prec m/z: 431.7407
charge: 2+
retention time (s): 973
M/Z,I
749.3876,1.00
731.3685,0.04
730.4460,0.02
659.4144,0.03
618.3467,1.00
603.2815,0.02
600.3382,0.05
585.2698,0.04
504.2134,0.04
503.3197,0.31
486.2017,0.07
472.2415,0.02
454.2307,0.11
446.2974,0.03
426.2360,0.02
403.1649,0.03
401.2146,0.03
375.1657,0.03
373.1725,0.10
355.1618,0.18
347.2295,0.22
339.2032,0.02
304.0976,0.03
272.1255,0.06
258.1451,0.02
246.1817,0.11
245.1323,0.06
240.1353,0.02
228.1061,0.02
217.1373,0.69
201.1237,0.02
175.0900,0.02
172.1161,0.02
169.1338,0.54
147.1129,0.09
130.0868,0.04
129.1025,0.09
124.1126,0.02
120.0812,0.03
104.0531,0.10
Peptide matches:
1. IMDGVTVK [very strong, 99%]
Calculated mass: 861.4630 Da
Mass error: +4.5 ppm
Intensity explained: 75%
Cleavages seen: 7 of 7
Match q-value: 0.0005
Protein match: Large ribosomal subunit protein uL6 (rpl6, Q6LXD7)
Position in protein: 124-131
Measured neutral mass: 861.467 Da
Assignments: immonium M at 104.0531, y1-H2O at 129.1025, y1-NH3 at 130.0868, y1 at 147.1129, internal VT at 201.1237, a2 at 217.1373, internal GVT-H2O at 240.1353, b2 at 245.1323, y2 at 246.1817, internal GVT at 258.1451, internal DGV at 272.1255, internal MDG at 304.0976, y3 at 347.2295, internal DGVT at 373.1725, internal MDGV at 403.1649, y4 at 446.2974, y5 at 503.3197, y6-H2O at 600.3382, y6 at 618.3467, y7 at 749.3876

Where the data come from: Species in the dataset: Nitratidesulfovibrio vulgaris str. Hildenborough and Methanococcus maripaludis S2. The sample: treatment: monoculture; material: whole cells; medium: CCMA medium, anaerobic, 37 °C; time: stationary phase. Digestion enzyme: trypsin. The measurements used Orbitrap Exploris 480 as the mass spectrometer and HCD for fragmentation.